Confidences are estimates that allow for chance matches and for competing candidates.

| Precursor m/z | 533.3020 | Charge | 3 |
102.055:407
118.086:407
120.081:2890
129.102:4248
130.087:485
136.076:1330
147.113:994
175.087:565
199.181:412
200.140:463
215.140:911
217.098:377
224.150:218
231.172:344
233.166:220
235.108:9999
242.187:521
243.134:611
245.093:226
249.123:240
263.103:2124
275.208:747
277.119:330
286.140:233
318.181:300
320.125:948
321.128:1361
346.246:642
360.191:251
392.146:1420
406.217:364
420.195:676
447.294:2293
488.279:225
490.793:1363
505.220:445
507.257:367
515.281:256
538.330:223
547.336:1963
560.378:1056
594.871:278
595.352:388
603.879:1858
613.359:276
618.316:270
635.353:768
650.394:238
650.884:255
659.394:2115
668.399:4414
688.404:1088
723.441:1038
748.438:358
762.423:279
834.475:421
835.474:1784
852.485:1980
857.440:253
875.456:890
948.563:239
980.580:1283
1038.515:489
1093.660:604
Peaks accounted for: y(1) +K = 147.113, y(2) +K = 275.208, y(3) +A = 346.246, y(4) +T = 447.294, y(4)++ = 224.150, y(5) +L = 560.378, y(6) +Y = 723.441, y(7) +E = 852.485, y(8) +K = 980.580, y(8)++ = 490.793, y(9) +L = 1093.660, y(9)++ = 547.336, y(10)++ +I = 603.879, y(11)++ +E = 668.399, b(2) +DF = 263.103, b(3) +E = 392.146, b(5) +IL = 618.316, b(7) +KE = 875.456, b(8) +Y = 1038.515, y(1)-H2O = 129.102, y(1)-NH3 = 130.087, y(7)-H2O = 834.475, y(9)-H2O++ = 538.330, y(10)-H2O++ = 594.871, y(11)-H2O++ = 659.394, b(2)-H2O = 245.093, b(7)-H2O = 857.440, a(2) = 235.108, int AK = 200.140, int LT = 215.140, int LK = 242.187, int EI = 243.134, int FE-CO = 249.123, int FE = 277.119, imm. E = 102.055, imm. F = 120.081, imm. Y = 136.076
ID: DFEILKEYLTAKK
Confidence in the match: confident
Modifications: none; Formula: C75H120N16O22; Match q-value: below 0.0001; Measured neutral mass: 1596.884 Da

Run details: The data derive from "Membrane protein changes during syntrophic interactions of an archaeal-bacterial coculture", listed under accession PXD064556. The study covers Nitratidesulfovibrio vulgaris str. Hildenborough and Methanococcus maripaludis S2. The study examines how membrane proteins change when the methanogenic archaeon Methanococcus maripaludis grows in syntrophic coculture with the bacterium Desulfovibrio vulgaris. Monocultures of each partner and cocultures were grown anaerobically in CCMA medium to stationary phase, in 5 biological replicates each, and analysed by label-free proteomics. Sample conditions: treatment: monoculture; material: whole cells; medium: CCMA medium, anaerobic, 37 °C; time: stationary phase. Cleaved with trypsin. Instrument: Orbitrap Exploris 480, HCD.